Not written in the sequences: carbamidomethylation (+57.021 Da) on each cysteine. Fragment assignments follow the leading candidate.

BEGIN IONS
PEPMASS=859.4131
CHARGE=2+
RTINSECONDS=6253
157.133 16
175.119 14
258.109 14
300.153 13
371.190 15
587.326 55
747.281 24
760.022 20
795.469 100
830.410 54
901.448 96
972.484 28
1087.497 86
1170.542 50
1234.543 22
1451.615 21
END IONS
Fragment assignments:
y1 +R	175.119
y6	587.326
y8 +NE	830.410
y9 +A	901.448
y10 +A	972.484
y11 +D	1087.497
y12 +M[+15.9949]	1234.543
b4	371.190
y12-CH4SO	1170.542
a2	157.133
internal-AGE	258.109
internal-GEL	300.153
Candidate peptides:
1. LAGELM[+15.9949]DAANEAGNAVR (near certain)
Modified residues: oxidation on M6 | Monoisotopic mass: 1716.8101 Da | Cleavages seen: 8 of 16 | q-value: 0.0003 | Residues whose order the peaks leave open: L1-E4, N10-E11, A12-V16

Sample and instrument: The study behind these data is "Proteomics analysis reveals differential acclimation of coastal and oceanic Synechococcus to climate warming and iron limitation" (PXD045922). Sample conditions: organism: Synechococcus sp; material: cells; medium: Aquil synthetic seawater. The peptides come from proteins digested with trypsin. The instrument used was Q Exactive.